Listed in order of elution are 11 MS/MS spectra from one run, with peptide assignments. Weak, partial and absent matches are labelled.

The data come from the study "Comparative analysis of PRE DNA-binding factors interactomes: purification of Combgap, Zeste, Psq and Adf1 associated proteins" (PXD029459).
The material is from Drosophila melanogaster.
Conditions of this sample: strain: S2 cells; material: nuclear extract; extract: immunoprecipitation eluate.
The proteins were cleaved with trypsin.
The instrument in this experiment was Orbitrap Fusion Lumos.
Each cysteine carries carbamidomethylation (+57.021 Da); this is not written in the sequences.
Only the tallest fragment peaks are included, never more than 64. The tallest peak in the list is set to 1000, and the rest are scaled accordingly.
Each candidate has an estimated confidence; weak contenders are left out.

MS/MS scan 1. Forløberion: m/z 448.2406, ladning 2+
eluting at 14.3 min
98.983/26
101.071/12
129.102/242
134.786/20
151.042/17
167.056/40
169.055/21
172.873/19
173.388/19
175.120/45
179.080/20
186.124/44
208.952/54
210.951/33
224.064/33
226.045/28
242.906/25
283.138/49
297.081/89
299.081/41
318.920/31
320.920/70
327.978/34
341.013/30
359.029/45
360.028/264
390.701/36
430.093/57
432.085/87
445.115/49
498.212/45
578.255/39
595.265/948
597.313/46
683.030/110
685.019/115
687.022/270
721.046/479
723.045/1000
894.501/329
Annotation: no ion series assigned
Assignment: none found

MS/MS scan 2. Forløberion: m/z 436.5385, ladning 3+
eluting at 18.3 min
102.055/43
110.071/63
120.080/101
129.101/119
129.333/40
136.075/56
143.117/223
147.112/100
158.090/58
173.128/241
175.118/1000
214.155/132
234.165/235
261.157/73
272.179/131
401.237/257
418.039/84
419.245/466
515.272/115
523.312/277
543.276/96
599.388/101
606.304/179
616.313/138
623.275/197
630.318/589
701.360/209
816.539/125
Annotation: no ion series assigned
Assignment: not identified

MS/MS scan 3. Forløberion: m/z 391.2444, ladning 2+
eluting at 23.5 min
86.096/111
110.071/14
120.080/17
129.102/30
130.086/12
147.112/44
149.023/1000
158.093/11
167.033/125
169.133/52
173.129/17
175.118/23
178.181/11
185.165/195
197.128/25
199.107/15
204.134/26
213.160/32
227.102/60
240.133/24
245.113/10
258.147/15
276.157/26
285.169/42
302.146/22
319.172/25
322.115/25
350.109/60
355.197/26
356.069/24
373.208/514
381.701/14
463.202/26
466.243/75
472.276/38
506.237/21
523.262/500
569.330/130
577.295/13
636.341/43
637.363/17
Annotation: no ion series assigned
Assignment: unknown

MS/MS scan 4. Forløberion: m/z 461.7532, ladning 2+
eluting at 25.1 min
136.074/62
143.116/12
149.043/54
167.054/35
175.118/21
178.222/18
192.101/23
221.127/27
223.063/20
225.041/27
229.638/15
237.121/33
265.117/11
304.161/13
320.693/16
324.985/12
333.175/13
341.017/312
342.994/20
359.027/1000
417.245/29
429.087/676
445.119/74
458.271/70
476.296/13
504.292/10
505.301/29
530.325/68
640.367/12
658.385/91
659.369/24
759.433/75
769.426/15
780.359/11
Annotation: 136.074 (imm(Y)), 175.118 (y1), 237.121 (a2), 265.117 (b2), 320.693 (y5-H2O++), 530.325 (y4), 658.385 (y5), 759.433 (y6)
Assignment: YTQEILR [moderate, 70%]

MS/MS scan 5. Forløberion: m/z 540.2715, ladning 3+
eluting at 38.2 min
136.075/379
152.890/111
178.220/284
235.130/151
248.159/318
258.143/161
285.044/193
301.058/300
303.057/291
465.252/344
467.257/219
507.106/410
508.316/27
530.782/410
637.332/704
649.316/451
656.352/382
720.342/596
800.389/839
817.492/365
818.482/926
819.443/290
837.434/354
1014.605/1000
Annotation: 136.075 (imm(Y)), 258.143 (int(SLG)), 637.332 (b6), 649.316 (y5), 656.352 (y6-CH4SO), 720.342 (y6), 800.389 (b7)
Assignment: HESLGLYVANVM[Oxidation]NR [moderate, 80%]

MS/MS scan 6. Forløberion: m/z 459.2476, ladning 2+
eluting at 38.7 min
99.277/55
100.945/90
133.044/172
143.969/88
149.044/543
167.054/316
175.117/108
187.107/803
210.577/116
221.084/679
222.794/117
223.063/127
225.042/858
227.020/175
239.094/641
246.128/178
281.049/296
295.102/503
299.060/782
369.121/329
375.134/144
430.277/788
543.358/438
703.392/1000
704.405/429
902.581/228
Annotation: 133.044 (imm(C(cam))), 175.117 (y1), 187.107 (a2), 375.134 (b3), 430.277 (y4), 543.358 (y5), 703.392 (y6)
Assignment: DVCIAALR [strong, 85%]

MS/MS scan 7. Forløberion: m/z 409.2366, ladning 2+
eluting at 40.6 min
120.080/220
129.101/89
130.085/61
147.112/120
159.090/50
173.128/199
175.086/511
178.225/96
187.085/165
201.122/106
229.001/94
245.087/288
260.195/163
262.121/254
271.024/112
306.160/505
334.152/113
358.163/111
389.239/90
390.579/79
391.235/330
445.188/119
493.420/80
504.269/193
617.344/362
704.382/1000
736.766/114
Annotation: 129.101 (y1-H2O), 130.085 (y1-NH3), 147.112 (y1), 173.128 (a2), 201.122 (b2), 260.195 (y2), 389.239 (y3), 445.188 (int(SLDE)), 504.269 (y4), 617.344 (y5), 704.382 (y6)
Assignment: LSLDELK [very strong, 98%]

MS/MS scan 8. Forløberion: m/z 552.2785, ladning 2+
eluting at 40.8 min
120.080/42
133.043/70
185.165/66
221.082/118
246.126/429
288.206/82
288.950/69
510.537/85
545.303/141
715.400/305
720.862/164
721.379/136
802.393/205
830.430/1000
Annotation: 133.043 (a1), 246.126 (a2), 288.206 (y2), 545.303 (y4), 715.400 (y6), 830.430 (y7)
Assignment: CLDGLQELR [strong, 85%]

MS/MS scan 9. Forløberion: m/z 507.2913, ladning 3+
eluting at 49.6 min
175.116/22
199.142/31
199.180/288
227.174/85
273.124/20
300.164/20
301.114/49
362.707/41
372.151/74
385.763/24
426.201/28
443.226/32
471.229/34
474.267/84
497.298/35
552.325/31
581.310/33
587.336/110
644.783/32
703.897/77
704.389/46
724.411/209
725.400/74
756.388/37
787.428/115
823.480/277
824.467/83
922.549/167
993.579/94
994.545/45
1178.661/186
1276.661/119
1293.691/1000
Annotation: no ion series assigned
Assignment: no confident match

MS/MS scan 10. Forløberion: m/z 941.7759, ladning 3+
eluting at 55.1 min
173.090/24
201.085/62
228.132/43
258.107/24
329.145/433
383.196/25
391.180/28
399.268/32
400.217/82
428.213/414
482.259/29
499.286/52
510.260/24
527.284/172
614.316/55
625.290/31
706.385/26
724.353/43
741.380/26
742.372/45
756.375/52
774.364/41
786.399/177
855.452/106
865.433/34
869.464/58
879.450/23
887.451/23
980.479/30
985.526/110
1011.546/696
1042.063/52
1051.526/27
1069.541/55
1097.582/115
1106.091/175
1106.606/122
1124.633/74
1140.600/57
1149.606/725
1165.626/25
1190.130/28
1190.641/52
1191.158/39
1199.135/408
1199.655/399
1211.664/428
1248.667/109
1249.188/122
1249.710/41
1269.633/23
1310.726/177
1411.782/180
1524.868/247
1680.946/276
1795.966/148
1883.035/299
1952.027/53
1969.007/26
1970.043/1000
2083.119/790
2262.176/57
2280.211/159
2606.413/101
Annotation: no ion series assigned
Assignment: unknown
A peptide near this m/z would explain some peaks: AEQVVSQLSSDGVLTVSIPKPQAVEDK (3+), giving 201.085 (b2), 329.145 (b3), 391.180 (y3), 428.213 (b4), 527.284 (b5), 614.316 (b6), 742.372 (b7), 786.399 (y7), 855.452 (b8), 1011.546 (y9), 1124.633 (y10), 1211.664 (y11), 1310.726 (y12), 1411.782 (y13), 1524.868 (y14), 1680.946 (y16), 1970.043 (y19), 2083.119 (y20)

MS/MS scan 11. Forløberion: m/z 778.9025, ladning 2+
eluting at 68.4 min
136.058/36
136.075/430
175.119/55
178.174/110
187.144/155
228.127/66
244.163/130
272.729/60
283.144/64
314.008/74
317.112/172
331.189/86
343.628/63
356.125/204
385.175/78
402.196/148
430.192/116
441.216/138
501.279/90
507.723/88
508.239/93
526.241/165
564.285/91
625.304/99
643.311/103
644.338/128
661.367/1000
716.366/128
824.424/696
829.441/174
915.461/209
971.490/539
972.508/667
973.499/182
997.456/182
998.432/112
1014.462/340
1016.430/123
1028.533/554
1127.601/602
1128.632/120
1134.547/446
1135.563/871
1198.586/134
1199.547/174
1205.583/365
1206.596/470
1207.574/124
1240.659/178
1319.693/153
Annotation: 244.163 (y2), 317.112 (b3), 402.196 (a4), 430.192 (b4), 501.279 (y4), 625.304 (b6-NH3), 915.461 (y8), 1028.533 (y9), 1127.601 (y10)
Assignment: SDNIVLDALDAWPK [moderate, 80%]
Probable second peptide in the scan: EPM[Oxidation]IGVNQELAYFYPELFR (3+), giving 175.119 (y1), 643.311 (b6), 661.367 (y5), 824.424 (y6), 971.490 (y7)